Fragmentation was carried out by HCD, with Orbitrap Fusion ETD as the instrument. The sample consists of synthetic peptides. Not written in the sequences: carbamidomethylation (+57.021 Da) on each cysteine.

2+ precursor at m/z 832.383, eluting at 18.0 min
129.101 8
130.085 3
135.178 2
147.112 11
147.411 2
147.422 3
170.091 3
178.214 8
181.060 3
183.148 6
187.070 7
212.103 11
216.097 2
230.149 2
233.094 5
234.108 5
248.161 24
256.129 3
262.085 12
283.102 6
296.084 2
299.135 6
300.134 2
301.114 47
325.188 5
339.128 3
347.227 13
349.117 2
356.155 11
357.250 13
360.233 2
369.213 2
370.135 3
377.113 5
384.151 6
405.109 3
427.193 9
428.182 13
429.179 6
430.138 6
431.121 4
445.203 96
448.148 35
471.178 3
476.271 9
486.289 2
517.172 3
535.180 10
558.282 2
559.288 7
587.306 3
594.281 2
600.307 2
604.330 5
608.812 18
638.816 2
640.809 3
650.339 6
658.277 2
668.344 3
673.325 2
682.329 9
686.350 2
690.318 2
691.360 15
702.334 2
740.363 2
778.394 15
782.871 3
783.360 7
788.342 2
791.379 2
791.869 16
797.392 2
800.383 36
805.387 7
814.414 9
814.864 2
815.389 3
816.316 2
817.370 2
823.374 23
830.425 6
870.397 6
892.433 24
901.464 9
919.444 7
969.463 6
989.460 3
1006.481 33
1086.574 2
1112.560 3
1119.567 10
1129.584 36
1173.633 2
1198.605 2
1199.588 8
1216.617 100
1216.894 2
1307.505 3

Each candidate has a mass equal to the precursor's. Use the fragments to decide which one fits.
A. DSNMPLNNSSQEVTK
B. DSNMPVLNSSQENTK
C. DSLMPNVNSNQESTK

Choose A, DSNMPLNNSSQEVTK. Series b and y, matched ions: 14 for A, 6 for B and 4 for C.

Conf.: 99%
Fragment annotation:
y1	147.112
y2	248.161
y3	347.227
y4	476.271
y5	604.330
y6	691.360
y7	778.394
y8	892.433
y9	1006.481
y10	1119.567
y11	1216.617
y11(2+)	608.812
b4	448.148
b6	658.277
y1-H2O	129.101
y1-NH3	130.085
y2-H2O	230.149
y5-NH3	587.306
y9-NH3	989.460
y11-H2O	1198.605
y11-NH3	1199.588
y11-NH3(2+)	600.307
b4-H2O	430.138
b4-NH3	431.121
p-H2O(2+)	823.374
int SQ	216.097
int PLN	325.188